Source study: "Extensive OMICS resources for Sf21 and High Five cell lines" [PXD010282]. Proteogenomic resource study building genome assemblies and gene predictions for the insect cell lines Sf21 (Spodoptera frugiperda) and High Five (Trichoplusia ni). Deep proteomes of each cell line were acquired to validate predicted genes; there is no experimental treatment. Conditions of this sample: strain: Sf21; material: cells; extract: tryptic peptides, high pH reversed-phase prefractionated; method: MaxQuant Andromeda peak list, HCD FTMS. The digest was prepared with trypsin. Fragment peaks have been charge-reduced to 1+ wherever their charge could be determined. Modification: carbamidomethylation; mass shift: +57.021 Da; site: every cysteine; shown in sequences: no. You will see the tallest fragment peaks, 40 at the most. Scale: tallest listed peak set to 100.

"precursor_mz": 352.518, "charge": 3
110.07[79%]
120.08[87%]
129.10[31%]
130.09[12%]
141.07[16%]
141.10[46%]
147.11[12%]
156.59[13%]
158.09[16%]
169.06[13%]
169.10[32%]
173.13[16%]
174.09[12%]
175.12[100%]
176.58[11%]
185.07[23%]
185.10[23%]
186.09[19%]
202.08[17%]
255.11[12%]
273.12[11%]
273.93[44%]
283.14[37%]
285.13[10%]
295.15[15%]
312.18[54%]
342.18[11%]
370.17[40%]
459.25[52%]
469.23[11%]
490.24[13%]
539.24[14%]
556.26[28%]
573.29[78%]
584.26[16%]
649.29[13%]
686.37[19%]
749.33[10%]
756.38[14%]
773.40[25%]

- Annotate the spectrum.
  [(110.07, "H immonium"), (120.08, "F immonium"), (141.10, "a2"), (156.59, "y2^2+"), (158.09, "y1-17"), (169.10, "b2"), (174.09, "int. NS-28"), (175.12, "y1"), (186.09, "int. AN"), (202.08, "int. NS"), (255.11, "int. ANS-18"), (273.12, "int. ANS"), (283.14, "b3"), (285.13, "int. FH"), (295.15, "y2-17"), (312.18, "y2"), (342.18, "a4"), (370.17, "b4"), (459.25, "y3"), (556.26, "y4-17"), (573.29, "y4"), (686.37, "y5"), (756.38, "y6-17"), (773.40, "y6")]

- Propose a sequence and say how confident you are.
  {"PANSLNFHR": "99%"}